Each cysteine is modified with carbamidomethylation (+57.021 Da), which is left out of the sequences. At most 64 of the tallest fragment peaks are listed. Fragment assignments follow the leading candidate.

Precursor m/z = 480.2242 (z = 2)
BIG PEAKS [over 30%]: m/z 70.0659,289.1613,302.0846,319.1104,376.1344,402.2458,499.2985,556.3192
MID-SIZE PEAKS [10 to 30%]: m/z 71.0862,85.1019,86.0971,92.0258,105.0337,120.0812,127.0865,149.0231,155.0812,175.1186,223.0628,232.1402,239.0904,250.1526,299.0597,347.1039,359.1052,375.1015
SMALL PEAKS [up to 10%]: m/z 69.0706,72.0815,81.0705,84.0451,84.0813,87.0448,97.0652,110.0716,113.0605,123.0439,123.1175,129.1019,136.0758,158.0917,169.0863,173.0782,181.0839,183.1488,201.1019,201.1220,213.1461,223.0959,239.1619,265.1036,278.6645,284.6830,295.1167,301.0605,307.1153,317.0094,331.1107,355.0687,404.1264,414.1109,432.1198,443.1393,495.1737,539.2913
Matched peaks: imm P at 70.0659, imm L/I at 86.0971, y1-NH3 at 158.0917, y1 at 175.1186, y2 at 232.1402, y6^2 at 278.6645, y3 at 289.1613, a3 at 319.1104, b3 at 347.1039, b4 at 404.1264, y6-NH3 at 539.2913, y6 at 556.3192
Peptide: DCAGPLGGGR
Confidence in the match: 0.75
Neutral mass: 958.434 Da

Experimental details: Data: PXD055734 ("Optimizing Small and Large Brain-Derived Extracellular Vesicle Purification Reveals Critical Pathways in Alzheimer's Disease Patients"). The sample analysed here came from Homo sapiens. The sample: material: brain-derived extracellular vesicles (prefrontal cortex, post-mortem); clinical group: Alzheimer's disease; extract: enriched-small extracellular vesicles; brain dissociation enzyme: papain. The proteins underwent trypsin digestion. Spectra were recorded on Q Exactive using HCD fragmentation.